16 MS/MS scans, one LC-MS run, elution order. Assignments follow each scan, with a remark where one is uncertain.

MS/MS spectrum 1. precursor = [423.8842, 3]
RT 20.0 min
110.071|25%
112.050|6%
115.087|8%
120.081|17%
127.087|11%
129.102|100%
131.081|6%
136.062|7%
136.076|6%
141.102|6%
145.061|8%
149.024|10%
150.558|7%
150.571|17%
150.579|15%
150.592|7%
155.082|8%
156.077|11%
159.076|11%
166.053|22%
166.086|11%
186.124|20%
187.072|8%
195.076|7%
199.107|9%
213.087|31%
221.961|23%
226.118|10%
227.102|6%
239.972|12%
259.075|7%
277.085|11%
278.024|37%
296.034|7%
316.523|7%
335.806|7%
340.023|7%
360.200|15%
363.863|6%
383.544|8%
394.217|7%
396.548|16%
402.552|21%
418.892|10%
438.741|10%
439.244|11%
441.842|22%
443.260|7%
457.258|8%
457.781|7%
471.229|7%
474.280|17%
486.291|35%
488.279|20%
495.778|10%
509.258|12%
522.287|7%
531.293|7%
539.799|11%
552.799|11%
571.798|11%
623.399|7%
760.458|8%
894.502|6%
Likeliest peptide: GSAHRPKAAVEM(ox) [strong, 90%]
Annotated peaks: 166.053 y1, 145.061 b2, 509.258 b5, 438.741 b9++, 488.279 b10++, 552.799 b11++, 277.085 y2-H2O, 394.217 b8-H2O++, 402.552 precursor-CH4SO+++, 110.071 immonium H, 439.244 b9++ iso1

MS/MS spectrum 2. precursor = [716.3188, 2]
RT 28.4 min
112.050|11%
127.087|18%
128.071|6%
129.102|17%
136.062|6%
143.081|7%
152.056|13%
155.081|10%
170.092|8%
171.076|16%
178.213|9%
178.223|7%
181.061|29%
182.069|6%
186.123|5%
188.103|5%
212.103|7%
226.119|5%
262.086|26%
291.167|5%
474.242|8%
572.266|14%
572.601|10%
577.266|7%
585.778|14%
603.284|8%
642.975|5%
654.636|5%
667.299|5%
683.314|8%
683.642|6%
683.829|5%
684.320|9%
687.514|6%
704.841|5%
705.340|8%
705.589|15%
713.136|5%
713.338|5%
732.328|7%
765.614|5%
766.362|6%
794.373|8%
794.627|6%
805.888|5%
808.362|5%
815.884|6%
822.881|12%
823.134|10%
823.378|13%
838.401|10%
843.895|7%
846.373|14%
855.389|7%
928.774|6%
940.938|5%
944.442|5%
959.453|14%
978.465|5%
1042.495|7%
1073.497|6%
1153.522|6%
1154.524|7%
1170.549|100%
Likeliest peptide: NM(ox)PNLNEEQRNG [very strong, 99%]
Annotated peaks: 474.242 y4, 603.284 y5, 732.328 y6, 846.373 y7, 959.453 y8, 1073.497 y9, 1170.549 y10, 585.778 y10++, 262.086 b2, 1153.522 y10-NH3, 577.266 y10-NH3++, 684.320 precursor-CH4SO++, 1154.524 y10-NH3 iso1

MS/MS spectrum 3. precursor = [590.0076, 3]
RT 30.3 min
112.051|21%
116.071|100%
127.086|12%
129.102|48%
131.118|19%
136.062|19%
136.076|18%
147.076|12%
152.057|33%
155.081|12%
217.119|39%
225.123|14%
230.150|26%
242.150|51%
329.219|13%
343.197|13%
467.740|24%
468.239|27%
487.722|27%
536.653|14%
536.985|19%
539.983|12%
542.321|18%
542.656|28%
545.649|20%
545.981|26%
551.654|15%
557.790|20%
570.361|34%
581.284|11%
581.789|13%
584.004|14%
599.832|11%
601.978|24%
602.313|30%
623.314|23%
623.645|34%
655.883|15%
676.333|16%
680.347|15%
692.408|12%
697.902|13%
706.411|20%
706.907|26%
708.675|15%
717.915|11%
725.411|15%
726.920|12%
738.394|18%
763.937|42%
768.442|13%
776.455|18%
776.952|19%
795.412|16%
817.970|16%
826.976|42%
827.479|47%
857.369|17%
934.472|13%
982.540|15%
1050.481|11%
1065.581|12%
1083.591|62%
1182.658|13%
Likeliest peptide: LQTKVPQRSQKASVTP [strong, 90%]
Annotated peaks: 116.071 y1, 217.119 y2, 599.832 y11++, 763.937 y14++, 242.150 b2, 343.197 b3, 570.361 b5, 726.920 b13++, 776.455 b14++, 826.976 b15++, 1083.591 y10-H2O, 225.123 b2-NH3, 717.915 b13-H2O++, 817.970 b15-H2O++, 584.004 precursor-H2O+++, 329.219 internal-TKV, 725.411 internal-PQRSQK, 776.952 b14++ iso1, 827.479 b15++ iso1

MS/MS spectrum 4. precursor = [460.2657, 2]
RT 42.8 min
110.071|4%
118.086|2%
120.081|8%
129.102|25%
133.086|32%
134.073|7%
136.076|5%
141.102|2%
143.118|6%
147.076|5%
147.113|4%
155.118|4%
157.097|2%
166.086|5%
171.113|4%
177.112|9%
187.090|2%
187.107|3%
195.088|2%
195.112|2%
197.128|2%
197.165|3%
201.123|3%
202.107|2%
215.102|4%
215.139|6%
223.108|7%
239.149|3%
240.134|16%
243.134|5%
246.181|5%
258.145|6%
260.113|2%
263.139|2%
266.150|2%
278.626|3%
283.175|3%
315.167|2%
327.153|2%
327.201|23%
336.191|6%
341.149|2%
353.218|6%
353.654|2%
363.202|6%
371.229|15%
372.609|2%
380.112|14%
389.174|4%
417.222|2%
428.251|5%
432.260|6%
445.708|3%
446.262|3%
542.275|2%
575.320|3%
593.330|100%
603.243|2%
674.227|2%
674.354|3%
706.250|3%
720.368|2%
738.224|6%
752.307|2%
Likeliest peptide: no reliable match

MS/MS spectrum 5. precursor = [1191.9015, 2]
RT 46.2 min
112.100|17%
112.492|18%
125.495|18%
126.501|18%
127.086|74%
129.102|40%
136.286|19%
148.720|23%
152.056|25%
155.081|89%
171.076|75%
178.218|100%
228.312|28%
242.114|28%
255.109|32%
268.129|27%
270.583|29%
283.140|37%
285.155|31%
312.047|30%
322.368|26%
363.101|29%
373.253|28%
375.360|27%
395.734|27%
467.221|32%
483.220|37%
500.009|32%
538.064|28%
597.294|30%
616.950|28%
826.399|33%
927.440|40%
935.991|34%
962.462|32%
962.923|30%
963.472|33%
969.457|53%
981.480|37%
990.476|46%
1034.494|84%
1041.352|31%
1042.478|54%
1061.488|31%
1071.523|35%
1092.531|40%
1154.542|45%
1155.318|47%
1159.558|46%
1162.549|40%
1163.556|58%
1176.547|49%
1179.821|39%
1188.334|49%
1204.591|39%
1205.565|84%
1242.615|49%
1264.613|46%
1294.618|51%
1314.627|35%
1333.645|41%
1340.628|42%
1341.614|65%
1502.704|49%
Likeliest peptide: no confident match

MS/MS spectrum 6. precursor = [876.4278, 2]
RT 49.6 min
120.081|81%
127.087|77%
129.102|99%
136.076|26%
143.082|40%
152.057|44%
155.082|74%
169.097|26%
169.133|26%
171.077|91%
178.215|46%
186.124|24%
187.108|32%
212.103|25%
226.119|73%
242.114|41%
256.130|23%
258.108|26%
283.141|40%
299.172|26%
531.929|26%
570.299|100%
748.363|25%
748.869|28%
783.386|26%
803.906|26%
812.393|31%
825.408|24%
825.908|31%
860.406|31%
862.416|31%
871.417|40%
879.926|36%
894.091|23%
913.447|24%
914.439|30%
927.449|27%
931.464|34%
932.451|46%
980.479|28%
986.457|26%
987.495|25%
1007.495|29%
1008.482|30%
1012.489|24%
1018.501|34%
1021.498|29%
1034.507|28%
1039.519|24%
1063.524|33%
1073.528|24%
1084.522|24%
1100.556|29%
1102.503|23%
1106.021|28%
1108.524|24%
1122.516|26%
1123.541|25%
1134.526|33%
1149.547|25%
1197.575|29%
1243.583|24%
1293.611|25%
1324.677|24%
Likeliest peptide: no peptide assigned

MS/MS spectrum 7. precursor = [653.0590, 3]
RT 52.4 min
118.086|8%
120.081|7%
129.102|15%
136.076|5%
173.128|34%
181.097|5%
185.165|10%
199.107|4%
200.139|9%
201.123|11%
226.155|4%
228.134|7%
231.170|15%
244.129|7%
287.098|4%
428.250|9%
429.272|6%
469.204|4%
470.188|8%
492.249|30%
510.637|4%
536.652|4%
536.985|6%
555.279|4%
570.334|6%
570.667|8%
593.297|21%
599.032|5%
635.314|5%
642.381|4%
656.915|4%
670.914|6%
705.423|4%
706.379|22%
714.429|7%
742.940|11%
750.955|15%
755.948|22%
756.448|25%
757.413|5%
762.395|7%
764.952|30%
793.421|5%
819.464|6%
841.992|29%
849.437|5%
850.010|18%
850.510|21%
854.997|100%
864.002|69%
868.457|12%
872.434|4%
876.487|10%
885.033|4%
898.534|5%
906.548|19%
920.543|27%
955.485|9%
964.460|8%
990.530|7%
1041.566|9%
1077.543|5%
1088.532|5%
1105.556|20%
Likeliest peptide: IVRYTRKVPQVSTPTLV [strong, 90%]
Annotated peaks: 118.086 y1, 231.170 y2, 429.272 y4, 670.914 b11++, 714.429 b12++, 764.952 b13++, 864.002 b15++, 920.543 b16++, 705.423 b12-H2O++, 755.948 b13-H2O++, 854.997 b15-H2O++, 185.165 a2, 181.097 internal-TP-H2O, 199.107 internal-TP, 200.139 internal-QV-CO, 228.134 internal-QV, 136.076 immonium Y, 756.448 b13-H2O++ iso1
Probable co-eluting peptide: SIDNGLLTPTM(ox)K (2+, m/z 653.34): 201.123 b2, 492.249 y4, 593.297 y5, 706.379 y6, 819.464 y7, 876.487 y8, 990.530 y9, 1105.556 y10

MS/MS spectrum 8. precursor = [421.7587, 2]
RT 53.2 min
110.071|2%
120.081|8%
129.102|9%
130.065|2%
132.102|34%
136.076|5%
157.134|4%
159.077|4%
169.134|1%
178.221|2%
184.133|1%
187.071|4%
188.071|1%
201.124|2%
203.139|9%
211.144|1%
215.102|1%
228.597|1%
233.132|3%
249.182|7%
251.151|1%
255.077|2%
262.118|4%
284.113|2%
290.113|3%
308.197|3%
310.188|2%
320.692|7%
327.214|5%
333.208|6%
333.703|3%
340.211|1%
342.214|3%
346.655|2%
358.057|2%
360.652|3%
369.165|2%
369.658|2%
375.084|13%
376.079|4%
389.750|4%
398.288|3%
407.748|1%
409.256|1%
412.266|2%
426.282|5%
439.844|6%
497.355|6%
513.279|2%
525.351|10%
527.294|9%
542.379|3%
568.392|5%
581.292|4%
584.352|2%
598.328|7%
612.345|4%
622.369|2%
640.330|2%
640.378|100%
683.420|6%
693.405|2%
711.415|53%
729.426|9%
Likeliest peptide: LGRVVDAL [strong, 95%]
Annotated peaks: 132.102 y1, 203.139 y2, 729.426 y7, 327.214 b3, 426.282 b4, 525.351 b5, 640.378 b6, 320.692 b6++, 711.415 b7, 310.188 b3-NH3, 409.256 b4-NH3, 622.369 b6-H2O, 693.405 b7-H2O, 398.288 a4, 497.355 a5, 683.420 a7, 159.077 internal-DA-CO, 187.071 internal-DA, 215.102 internal-VD, 412.266 internal-GRVV

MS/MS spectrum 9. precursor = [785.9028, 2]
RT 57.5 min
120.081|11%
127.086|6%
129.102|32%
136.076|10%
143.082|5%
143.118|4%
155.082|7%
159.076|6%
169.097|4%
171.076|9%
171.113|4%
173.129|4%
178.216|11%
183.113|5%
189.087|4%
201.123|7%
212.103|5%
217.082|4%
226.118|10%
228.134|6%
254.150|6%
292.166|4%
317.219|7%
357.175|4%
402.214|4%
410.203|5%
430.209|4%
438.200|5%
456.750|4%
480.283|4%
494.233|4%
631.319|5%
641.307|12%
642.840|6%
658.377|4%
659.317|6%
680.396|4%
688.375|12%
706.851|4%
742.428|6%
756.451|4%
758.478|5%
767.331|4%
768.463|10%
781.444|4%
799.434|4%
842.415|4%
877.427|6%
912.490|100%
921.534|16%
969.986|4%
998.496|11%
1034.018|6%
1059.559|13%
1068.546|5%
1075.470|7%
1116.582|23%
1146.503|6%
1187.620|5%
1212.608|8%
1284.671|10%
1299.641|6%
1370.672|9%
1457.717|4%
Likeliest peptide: LSASSDTQTSLYKGL [strong, 90%]
Annotated peaks: 317.219 y3, 480.283 y4, 680.396 y6, 781.444 y7, 1212.608 y11, 1299.641 y12, 1370.672 y13, 1457.717 y14, 201.123 b2, 171.113 y2-H2O, 183.113 b2-H2O, 254.150 b3-H2O, 173.129 a2, 136.076 immonium Y

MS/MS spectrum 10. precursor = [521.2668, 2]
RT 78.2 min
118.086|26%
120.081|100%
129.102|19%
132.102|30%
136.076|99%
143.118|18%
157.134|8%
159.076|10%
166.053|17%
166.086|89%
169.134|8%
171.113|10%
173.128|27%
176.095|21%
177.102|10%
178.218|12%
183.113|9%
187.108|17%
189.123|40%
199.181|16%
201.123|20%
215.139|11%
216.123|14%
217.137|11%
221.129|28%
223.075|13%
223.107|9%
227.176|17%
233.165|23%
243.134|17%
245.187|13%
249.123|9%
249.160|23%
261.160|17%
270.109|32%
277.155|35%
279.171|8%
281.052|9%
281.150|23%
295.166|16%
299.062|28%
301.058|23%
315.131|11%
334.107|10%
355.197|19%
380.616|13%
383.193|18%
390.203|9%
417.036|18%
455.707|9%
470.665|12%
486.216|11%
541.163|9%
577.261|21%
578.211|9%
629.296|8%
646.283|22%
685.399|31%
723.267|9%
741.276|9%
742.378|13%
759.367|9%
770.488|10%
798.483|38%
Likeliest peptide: VYDQAVSIF [weak, 50%]
Annotated peaks: 166.086 y1, 279.171 y2, 577.261 b5, 261.160 y2-H2O, 315.131 internal-DQA, 120.081 immonium F, 136.076 immonium Y

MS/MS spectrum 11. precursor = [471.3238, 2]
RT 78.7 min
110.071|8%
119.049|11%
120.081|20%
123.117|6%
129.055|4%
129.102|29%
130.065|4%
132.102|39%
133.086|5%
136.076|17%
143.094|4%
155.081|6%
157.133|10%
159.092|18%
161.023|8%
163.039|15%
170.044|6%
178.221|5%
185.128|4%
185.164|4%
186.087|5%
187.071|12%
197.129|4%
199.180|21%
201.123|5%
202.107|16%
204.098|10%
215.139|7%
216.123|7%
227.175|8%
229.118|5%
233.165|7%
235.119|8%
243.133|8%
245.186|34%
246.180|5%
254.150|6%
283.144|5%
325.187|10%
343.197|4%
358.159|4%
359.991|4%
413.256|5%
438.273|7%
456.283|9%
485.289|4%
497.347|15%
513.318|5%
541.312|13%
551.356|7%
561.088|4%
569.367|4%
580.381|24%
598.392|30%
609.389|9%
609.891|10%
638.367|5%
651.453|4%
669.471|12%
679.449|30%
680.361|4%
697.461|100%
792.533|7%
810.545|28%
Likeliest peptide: VEKVIKIL [strong, 85%] / KLLAATVLL [very weak, 10%]
The fragments do not clearly separate these candidates.
Annotated peaks, assuming the first: 132.102 y1, 245.186 y2, 229.118 b2, 456.283 b4, 569.367 b5, 697.461 b6, 810.545 b7, 227.175 y2-H2O, 438.273 b4-H2O, 551.356 b5-H2O, 679.449 b6-H2O, 792.533 b7-H2O, 201.123 a2, 669.471 a6

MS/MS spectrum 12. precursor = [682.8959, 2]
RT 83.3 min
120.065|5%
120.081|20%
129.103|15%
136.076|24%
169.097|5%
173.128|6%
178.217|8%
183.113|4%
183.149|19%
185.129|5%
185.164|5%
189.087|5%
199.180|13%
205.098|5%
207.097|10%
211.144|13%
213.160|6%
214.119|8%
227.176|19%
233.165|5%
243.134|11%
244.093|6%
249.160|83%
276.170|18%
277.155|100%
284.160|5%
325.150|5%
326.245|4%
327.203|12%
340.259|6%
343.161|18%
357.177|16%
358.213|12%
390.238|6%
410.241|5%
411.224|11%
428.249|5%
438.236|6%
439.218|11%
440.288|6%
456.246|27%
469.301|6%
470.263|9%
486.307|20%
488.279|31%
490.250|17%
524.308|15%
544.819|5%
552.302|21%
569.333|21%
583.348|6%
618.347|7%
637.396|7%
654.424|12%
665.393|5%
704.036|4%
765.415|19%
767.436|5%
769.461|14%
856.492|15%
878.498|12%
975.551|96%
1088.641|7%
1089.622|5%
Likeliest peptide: LYLPLFKPSVST [very strong, 99%]
Annotated peaks: 120.065 y1, 207.097 y2, 490.250 y5, 618.347 y6, 765.415 y7, 878.498 y8, 975.551 y9, 488.279 y9++, 1088.641 y10, 544.819 y10++, 277.155 b2, 390.238 b3, 189.087 y2-H2O, 249.160 a2, 183.149 internal-LP-CO, 211.144 internal-LP, 276.170 internal-FK, 284.160 internal-PSV, 358.213 internal-PLF, 486.307 internal-PLFK, 120.081 immonium F, 136.076 immonium Y

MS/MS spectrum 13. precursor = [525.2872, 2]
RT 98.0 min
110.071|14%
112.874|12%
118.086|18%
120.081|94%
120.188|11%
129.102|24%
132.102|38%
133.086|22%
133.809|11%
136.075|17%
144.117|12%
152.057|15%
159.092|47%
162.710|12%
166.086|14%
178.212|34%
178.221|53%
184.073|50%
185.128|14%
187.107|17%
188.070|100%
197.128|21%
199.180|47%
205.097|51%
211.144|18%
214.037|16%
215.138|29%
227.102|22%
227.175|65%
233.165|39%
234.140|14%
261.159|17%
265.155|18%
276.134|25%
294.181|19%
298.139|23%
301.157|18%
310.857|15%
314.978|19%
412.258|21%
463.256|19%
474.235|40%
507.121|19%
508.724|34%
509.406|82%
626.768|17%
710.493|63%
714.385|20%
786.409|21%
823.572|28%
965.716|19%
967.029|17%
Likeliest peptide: ITFTLPTAW [strong, 95%]
Annotated peaks: 205.097 y1, 276.134 y2, 474.235 y4, 215.138 b2, 463.256 b4, 197.128 b2-H2O, 120.081 immonium F, 159.092 immonium W

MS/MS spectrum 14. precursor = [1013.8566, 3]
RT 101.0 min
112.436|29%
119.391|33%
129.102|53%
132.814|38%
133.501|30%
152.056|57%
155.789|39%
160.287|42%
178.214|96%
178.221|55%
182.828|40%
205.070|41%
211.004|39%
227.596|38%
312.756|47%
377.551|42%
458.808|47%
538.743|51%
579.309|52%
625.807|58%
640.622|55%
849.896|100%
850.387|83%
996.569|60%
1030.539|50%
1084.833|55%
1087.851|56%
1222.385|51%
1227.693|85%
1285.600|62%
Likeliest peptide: unknown

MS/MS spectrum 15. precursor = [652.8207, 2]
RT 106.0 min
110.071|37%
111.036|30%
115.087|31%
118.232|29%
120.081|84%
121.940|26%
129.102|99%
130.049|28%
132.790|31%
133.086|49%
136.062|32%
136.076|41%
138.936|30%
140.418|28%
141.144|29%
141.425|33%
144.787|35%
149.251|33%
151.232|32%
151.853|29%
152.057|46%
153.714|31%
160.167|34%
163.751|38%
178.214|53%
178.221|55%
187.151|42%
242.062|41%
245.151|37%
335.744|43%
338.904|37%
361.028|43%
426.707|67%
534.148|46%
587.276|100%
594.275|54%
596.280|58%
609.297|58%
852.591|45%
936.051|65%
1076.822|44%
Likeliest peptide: unidentified

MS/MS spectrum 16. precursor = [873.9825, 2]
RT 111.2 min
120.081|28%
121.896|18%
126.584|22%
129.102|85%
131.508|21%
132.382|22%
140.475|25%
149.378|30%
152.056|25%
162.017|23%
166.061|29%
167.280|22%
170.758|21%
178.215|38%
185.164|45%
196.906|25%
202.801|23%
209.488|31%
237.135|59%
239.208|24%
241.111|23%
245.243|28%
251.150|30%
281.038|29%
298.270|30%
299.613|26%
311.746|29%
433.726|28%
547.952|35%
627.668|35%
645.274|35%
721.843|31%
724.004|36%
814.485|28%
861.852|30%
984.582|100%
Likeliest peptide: no reliable match

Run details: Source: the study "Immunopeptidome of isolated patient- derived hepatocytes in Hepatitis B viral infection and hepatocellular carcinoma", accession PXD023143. The sample under study is from Homo sapiens. HLA-I immunoprecipitation from isolated hepatocytes; peptides eluted with 0.15% TFA, 10 kDa filtered, C18/HLB desalted; nanoLC (50 cm C18, 2 h gradient) on Orbitrap Fusion Lumos, positive mode, DDA with HCD fragmentation. Experimental condition: extract: HLA-I bound peptides (immunoprecipitation). The peptides under study were measured in the absence of a protease digestion step. Spectra from Orbitrap Fusion Lumos, fragmentation method HCD.